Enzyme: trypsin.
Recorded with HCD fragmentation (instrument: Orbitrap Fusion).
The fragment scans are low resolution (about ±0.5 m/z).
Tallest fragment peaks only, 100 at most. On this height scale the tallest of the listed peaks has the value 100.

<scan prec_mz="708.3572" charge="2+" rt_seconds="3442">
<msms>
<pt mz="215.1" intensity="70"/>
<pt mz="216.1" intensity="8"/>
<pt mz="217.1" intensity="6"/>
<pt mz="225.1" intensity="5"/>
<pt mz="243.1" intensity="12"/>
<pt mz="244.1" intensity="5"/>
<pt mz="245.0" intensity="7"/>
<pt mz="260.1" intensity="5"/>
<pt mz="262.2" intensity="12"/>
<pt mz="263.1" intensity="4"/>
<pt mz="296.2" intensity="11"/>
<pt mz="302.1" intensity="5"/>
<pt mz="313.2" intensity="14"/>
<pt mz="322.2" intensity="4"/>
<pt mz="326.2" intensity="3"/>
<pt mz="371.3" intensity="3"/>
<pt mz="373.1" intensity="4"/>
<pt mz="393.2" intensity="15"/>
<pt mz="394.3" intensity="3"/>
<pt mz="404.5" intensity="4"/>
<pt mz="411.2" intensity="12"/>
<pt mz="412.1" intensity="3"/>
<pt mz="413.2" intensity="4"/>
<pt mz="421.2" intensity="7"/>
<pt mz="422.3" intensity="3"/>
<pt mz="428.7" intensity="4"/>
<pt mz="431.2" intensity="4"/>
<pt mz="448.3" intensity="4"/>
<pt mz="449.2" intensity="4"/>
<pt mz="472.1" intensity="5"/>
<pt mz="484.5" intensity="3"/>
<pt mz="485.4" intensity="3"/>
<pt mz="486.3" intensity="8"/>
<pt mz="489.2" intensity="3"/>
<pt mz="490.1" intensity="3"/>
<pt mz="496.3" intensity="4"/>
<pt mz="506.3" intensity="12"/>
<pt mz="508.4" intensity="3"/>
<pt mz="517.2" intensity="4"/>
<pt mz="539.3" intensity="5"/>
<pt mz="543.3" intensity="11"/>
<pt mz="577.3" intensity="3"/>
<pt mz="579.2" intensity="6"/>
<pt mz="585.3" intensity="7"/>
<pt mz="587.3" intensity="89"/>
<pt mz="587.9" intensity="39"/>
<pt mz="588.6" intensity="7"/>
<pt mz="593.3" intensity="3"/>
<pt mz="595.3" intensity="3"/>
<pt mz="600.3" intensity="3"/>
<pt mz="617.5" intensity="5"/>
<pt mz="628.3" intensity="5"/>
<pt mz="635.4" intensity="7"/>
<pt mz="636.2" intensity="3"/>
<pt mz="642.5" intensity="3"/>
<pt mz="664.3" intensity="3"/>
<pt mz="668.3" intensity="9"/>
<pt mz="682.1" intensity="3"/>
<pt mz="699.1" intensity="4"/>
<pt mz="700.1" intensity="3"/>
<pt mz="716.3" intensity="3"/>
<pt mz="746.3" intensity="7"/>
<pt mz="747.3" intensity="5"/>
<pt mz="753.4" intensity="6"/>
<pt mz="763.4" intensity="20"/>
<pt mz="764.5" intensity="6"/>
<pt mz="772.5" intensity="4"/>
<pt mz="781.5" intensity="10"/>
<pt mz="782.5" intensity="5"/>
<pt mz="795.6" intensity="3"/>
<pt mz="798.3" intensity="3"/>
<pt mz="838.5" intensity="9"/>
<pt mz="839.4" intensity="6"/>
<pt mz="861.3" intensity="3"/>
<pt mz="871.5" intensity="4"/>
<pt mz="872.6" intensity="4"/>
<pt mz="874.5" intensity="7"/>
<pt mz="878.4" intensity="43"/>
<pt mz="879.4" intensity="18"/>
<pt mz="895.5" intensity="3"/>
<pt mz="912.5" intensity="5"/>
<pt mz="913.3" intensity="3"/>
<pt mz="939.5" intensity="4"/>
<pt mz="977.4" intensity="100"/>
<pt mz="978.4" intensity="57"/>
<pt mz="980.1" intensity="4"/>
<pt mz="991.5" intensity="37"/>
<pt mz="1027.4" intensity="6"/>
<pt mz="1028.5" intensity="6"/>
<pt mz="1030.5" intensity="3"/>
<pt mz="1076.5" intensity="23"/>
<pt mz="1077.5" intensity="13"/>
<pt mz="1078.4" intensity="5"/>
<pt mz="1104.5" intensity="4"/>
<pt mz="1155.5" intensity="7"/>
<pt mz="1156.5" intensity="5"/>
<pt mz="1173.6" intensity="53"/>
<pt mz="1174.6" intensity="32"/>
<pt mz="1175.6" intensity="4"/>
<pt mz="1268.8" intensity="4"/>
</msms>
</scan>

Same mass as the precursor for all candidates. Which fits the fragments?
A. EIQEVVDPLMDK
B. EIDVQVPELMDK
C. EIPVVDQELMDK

Select C (EIPVVDQELMDK).

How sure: confident
Assigned peaks:
977.4	y8
587.3	y10^2+
215.1	a2
978.4	y8 M+1
1173.6	y10
878.4	y7
1174.6	y10 M+1
1076.5	y9
763.4	y6
879.4	y7 M+1
393.2	y3
1077.5	y9 M+1
262.2	y2
411.2	a4
243.1	b2
506.3	y4
781.5	b7
746.3	y6-17
421.2	b4-18
753.4	a7
225.1	b2-18
782.5	b7 M+1
322.2	b3-18
861.3	y7-17
394.3	y3 M+1